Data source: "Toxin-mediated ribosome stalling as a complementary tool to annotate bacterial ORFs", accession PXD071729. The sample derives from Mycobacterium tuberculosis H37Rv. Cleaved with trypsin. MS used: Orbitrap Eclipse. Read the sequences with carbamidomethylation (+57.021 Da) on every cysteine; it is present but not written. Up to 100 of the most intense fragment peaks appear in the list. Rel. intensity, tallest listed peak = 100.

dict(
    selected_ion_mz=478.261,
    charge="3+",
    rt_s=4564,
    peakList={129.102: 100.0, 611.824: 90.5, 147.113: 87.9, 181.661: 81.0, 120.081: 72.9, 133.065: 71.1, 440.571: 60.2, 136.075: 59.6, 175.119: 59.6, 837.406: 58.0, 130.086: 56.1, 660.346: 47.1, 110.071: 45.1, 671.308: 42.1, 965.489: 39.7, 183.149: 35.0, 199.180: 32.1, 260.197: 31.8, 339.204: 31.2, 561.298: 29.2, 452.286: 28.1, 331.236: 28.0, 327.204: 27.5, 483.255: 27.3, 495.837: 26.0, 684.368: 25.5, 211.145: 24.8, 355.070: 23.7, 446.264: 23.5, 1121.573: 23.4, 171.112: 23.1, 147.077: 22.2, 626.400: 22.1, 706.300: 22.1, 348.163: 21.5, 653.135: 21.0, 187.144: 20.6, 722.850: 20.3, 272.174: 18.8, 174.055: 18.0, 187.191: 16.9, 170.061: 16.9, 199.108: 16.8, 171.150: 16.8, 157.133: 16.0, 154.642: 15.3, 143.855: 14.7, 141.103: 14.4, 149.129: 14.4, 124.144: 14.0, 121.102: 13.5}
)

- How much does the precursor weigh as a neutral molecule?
  It is 1431.761 Da, since (m/z − 1.00728) × 3 gives that value.

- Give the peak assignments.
  y1 at 147.113, y2 at 260.197, y3 at 331.236, y4 at 446.264, y7 at 837.406, y8 at 965.489, y8(2+) at 483.255, y10 at 1121.573, y10(2+) at 561.298, y11(2+) at 611.824, y12(2+) at 660.346, y12(3+) at 440.571, b2 at 211.145, y1-H2O at 129.102, y1-NH3 at 130.086, a2 at 183.149, imm(F) at 120.081

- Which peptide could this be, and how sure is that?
  #1 LPTGVKDEFDALK | 0.99